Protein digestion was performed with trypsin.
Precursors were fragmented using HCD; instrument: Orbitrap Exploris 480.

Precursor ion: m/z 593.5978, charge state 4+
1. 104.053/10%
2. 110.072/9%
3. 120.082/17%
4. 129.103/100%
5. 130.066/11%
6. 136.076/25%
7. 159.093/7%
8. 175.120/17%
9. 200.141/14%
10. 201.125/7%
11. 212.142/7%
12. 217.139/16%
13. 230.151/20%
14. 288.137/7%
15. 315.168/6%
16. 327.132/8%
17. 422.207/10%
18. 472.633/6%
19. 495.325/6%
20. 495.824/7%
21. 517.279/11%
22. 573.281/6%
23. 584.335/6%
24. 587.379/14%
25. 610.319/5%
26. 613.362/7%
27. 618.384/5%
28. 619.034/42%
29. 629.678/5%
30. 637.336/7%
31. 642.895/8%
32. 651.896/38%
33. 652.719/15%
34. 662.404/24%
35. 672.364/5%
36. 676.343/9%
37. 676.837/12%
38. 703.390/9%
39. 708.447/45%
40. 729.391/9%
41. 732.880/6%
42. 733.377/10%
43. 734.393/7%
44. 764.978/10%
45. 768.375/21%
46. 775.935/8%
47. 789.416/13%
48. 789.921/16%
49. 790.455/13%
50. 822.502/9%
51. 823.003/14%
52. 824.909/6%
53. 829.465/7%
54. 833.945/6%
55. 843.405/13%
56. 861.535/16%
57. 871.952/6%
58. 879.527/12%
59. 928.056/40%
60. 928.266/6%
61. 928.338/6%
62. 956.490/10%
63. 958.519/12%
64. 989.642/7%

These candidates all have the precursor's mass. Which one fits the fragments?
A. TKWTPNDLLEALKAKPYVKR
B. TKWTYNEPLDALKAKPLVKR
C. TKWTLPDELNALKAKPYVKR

TKWTPNDLLEALKAKPYVKR, candidate A.

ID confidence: near certain
Fragment matches: 136.076: immonium Y; 159.093: immonium W; 175.120: y1; 200.141: KA internal; 212.142: b2-H2O; 230.151: b2; 288.137: WT internal; 327.132: PND internal; 422.207: b7^2; 472.633: y12^3; 495.325: y8^2; 495.824: y8^2 13C; 517.279: b4; 587.379: y10^2; 619.034: y16^3; 642.895: y11-H2O^2; 651.896: y11^2; 652.719: y17^3; 662.404: y5; 708.447: y12^2; 764.978: y13^2; 822.502: y14^2; 823.003: y14^2 13C; 843.405: b7; 861.535: y7; 879.527: y15^2; 928.056: y16^2; 956.490: b8; 989.642: y8